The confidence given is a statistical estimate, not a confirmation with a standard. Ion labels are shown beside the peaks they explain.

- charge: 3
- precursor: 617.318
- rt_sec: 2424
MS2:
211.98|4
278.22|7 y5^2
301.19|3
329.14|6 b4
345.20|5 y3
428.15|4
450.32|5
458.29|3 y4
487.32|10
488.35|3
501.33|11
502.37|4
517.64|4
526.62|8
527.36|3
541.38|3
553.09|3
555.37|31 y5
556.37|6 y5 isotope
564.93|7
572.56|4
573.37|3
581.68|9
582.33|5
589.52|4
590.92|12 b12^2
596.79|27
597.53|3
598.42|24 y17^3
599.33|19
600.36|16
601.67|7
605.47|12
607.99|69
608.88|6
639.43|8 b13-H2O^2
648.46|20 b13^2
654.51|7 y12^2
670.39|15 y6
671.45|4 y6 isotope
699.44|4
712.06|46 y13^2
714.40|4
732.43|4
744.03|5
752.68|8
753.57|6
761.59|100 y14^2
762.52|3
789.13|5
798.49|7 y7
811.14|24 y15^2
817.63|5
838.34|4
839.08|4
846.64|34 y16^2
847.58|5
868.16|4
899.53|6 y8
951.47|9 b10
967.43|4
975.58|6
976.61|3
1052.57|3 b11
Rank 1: GTAVVDGHDVTQDPLAVR (prob. 0.99)
Modifications: none
Molecular formula: C78H128N24O28
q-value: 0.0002
Order not shown by the fragments: G7-V10, A16-R18

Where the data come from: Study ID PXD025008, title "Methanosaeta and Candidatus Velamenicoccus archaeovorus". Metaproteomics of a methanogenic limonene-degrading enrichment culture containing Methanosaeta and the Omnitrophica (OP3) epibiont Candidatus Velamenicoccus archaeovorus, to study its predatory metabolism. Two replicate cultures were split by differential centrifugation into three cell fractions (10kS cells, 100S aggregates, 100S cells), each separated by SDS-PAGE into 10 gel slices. Conditions of this sample: run type: fraction series; organism: Methanosaeta and Candidatus Velamenicoccus archaeovorus (enrichment culture); material: cells; medium: methanogenic medium with limonene as carbon source; extract: 10 000 S pellet (10kS cells); fraction: gel slice 02. Protein digestion was performed with trypsin. Instrument: LTQ Orbitrap Velos; fragmentation: CID. Fragment tolerance: 0.5 m/z.